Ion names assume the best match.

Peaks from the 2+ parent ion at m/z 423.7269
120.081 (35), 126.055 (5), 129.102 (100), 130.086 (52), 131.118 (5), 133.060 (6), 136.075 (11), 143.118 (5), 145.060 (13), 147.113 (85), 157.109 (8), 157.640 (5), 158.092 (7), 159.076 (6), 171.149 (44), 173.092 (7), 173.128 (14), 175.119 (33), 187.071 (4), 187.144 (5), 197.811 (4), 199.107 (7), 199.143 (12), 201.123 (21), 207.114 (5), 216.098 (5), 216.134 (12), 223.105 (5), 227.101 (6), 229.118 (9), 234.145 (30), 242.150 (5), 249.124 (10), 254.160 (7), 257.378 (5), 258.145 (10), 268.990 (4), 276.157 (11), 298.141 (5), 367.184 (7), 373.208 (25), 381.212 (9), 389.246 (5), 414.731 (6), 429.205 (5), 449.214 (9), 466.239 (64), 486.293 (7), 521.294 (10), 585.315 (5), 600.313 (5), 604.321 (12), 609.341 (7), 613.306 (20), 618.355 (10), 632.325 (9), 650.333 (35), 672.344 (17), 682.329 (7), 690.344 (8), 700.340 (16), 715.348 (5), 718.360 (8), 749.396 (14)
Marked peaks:
y1 +K: 147.113
y2 +S: 234.145
y3 +F: 381.212
y6 +PPD: 690.344
b2 +RP: 254.160
b4 +PD: 466.239
b5 +F: 613.306
b6 +S: 700.340
y1-H2O: 129.102
y1-NH3: 130.086
y2-H2O: 216.134
b4-NH3: 449.214
b6-H2O: 682.329
a5: 585.315
a6: 672.344
imm. F: 120.081
Candidate: RPPDFSK
Estimated confidence: 99%
Not ruled out: n/a
PTMs: none; Precursor mass error: -0.4 ppm; Share of listed intensity explained: 50%; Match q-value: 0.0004

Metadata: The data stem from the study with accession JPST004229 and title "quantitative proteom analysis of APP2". Source species: Arabidopsis thaliana. Proteins were cut into peptides with trypsin. Precursors were fragmented using HCD; instrument: Orbitrap Exploris 480.